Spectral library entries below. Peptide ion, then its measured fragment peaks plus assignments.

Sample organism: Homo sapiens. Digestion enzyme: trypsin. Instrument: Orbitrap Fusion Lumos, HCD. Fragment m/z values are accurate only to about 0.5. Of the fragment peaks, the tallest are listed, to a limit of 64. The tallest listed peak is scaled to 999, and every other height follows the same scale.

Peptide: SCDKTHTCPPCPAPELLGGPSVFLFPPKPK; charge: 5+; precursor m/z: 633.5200
120.16 527 F immonium
129.11 446 y1-H2O
130.03 179
147.05 177 y1
199.09 168
201.18 191
211.12 286
227.12 462
237.13 310
244.19 358 y2
298.17 207
323.17 373
333.29 198
380.28 168
394.93 388
448.20 170
469.29 196 y4
561.45 248
566.42 999 y5
567.41 435 y5 13C
569.49 206
587.34 524 b11++
588.35 186
604.11 265
605.02 233
608.47 593 y17+++
615.30 247
616.24 225
618.57 177
624.54 256
627.65 199
628.85 642 y11++
629.61 187
631.09 223
635.52 184
657.66 297
661.37 168
662.40 252
664.28 448
665.38 190
671.46 826 b13++
672.35 352
686.09 614 y13++
686.97 230
713.43 398 y6
714.47 409
733.60 266
742.57 265 y14++
764.96 598
765.99 356
777.29 206
779.83 393
784.08 300
784.90 373
788.57 165
799.33 183 y15++
826.48 301 y7
827.51 237
832.26 260
841.94 170
876.34 247 b8
973.57 381 y8
974.56 313
1007.46 182
Confidence in the match: confident